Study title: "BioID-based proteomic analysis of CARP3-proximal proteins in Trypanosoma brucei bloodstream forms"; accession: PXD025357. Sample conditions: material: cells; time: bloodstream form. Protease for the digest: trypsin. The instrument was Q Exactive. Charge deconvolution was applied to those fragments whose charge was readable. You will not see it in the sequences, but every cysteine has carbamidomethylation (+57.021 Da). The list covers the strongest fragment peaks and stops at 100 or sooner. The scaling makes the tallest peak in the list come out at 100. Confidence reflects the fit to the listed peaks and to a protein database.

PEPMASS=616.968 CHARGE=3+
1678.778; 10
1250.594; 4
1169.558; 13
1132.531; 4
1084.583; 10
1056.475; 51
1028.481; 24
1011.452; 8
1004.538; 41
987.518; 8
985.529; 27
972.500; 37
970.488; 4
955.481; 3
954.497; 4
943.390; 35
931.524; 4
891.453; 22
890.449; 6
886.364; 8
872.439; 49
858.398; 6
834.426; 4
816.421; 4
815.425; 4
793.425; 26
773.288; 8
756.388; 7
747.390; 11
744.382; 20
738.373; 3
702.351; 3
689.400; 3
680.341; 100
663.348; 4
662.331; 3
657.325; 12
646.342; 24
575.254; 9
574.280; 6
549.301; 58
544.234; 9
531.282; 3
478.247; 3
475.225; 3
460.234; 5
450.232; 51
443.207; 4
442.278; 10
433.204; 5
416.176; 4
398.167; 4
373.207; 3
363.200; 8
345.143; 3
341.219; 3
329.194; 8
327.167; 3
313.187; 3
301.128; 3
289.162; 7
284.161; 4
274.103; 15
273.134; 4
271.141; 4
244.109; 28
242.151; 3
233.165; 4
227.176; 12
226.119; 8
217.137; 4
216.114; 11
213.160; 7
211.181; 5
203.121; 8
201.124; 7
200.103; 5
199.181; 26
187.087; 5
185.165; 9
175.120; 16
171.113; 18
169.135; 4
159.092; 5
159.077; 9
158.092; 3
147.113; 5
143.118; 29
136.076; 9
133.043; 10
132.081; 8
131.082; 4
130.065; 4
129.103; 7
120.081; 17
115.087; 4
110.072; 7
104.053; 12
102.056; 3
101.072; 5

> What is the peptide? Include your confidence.
AVGFSHDDNLLMVSTSR - secure, 99%

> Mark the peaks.
175.120  y1+ +R
363.200  y3+ +TS
450.232  y4+ +S
549.301  y5+ +V
680.341  y6+ +M
793.425  y7+ +L
1250.594  y11+
1678.778  y15+
171.113  b2+ +AV
943.390  b9+
1056.475  b10+ +L
1169.558  b11+ +L
158.092  y1-NH3+
433.204  y4-NH3+
662.331  y6-H2O+
143.118  a2+
1028.481  a10+
341.219  int NLL
104.053  immonium M
110.072  immonium H
120.081  immonium F

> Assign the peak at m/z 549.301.
m/z 549.301 is assigned as y5+, that is, the last 5 residues (VSTSR), charge 1+.

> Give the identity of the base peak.
The peak at m/z 680.341 is the ion y6+, which here means the last 6 residues (MVSTSR), charge 1+.

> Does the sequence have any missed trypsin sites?
Zero missed sites.